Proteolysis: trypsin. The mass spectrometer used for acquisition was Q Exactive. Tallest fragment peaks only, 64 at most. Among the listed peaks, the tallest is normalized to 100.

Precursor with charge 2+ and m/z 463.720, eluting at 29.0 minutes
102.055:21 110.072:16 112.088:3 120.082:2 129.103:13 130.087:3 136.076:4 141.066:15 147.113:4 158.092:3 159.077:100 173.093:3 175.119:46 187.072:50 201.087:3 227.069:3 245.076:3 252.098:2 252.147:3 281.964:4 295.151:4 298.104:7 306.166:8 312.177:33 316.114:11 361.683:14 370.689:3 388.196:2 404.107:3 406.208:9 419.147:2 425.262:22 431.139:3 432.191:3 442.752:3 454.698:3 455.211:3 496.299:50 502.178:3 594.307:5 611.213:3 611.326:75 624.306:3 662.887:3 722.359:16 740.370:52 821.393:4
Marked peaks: 102.06: imm E, 110.07: imm H, 112.09: imm R-17, 158.09: y1-17, 159.08: a2, 173.09: int. AE-28, 175.12: y1, 187.07: b2, 201.09: int. AE, 245.08: int. ED, 295.15: y2-17, 298.10: b3-18, 306.17: y5(2+), 312.18: y2, 316.11: b3, 361.68: y6-18(2+), 370.69: y6(2+), 406.21: y7(2+), 425.26: y3, 431.14: b4, 455.21: parent-17(2+), 496.30: y4, 502.18: b5, 594.31: y5-17, 611.33: y5, 722.36: y6-18, 740.37: y6
Possible sequences:
  DAEDAIHR - moderate, 75%
Observed mass: 925.425 Da